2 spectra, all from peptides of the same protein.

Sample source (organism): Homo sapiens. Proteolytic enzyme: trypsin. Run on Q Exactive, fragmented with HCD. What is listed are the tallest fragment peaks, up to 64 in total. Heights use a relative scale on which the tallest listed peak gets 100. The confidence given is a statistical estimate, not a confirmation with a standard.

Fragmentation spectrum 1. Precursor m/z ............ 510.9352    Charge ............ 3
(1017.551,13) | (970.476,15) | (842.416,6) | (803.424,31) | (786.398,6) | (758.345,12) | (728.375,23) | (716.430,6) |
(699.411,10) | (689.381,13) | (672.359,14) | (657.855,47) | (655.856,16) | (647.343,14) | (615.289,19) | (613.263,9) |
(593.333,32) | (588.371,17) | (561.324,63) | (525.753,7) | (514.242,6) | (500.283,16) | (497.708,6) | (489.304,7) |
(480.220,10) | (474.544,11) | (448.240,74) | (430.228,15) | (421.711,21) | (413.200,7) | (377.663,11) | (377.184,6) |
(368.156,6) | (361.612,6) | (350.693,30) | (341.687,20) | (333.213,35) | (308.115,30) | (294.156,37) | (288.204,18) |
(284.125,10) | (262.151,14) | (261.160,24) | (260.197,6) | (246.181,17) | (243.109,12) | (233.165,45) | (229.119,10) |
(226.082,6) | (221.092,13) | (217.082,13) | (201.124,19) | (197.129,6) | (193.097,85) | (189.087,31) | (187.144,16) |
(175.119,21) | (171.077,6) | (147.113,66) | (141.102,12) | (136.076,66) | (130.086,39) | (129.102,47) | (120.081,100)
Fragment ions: [(147.113, "y(1)+ +K"), (246.181, "y(2)+ +V"), (333.213, "y(3)+ +S"), (448.240, "y(4)+ +D"), (561.324, "y(5)+ +I"), (689.381, "y(6)+ +Q"), (803.424, "y(7)+ +N"), (1017.551, "y(9)+ +TL"), (655.856, "y(11)++ +K[Formyl]H"), (221.092, "b(2)+ +GY"), (377.184, "b(3)+ +K[Formyl]"), (514.242, "b(4)+ +H"), (615.289, "b(5)+ +T"), (728.375, "b(6)+ +L"), (842.416, "b(7)+ +N"), (421.711, "b(7)++"), (970.476, "b(8)+ +Q"), (129.102, "y(1)-H2O+"), (130.086, "y(1)-NH3+"), (430.228, "y(4)-H2O+"), (672.359, "y(6)-NH3+"), (786.398, "y(7)-NH3+"), (647.343, "y(11)-NH3++"), (413.200, "b(7)-NH3++"), (193.097, "a(2)+"), (201.124, "ID-CO internal"), (229.119, "ID internal"), (243.109, "NQ internal"), (294.156, "K[Formyl]H internal"), (136.076, "Imm-Y")]
Putative peptide: GYK[Formyl]HTLNQIDSVK
Estimated confidence: probable, 90%

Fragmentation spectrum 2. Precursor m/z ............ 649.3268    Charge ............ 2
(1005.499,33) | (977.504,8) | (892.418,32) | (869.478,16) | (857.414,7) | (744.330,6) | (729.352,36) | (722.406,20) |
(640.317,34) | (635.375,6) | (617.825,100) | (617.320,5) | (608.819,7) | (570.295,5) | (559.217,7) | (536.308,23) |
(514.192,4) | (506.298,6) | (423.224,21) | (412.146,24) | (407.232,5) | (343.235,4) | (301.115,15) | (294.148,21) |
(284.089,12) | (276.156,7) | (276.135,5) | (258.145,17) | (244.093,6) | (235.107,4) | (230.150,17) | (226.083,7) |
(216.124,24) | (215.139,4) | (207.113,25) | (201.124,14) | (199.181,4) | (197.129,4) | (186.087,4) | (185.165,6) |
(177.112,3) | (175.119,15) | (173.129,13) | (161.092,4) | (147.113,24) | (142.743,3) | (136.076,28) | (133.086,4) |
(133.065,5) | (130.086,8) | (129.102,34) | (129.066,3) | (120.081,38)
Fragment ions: [(147.113, "y(1)+ +K"), (276.156, "y(2)+ +T[Formyl]"), (423.224, "y(3)+ +F"), (536.308, "y(4)+ +L"), (635.375, "y(5)+ +V"), (722.406, "y(6)+ +S"), (869.478, "y(7)+ +F"), (244.093, "b(2)+ +QD"), (301.115, "b(3)+ +G"), (129.102, "y(1)-H2O+"), (130.086, "y(1)-NH3+"), (258.145, "y(2)-H2O+"), (226.083, "b(2)-H2O+"), (284.089, "b(3)-NH3+"), (412.146, "b(4)-NH3+"), (559.217, "b(5)-NH3+"), (744.330, "b(7)-H2O+"), (857.414, "b(8)-H2O+"), (640.317, "prec-H2O++"), (120.081, "Imm-F")]
Putative peptide: QDGQFSVLFT[Formyl]K
Estimated confidence: probable, 90%

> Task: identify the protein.
Alpha-2-HS-glycoprotein (AHSG, P12763, Bos taurus).

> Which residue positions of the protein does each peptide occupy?
GYKHTLNQIDSVK (55-67), QDGQFSVLFTK (121-131).

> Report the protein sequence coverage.
Covered: 24 of 359 residues = 7%.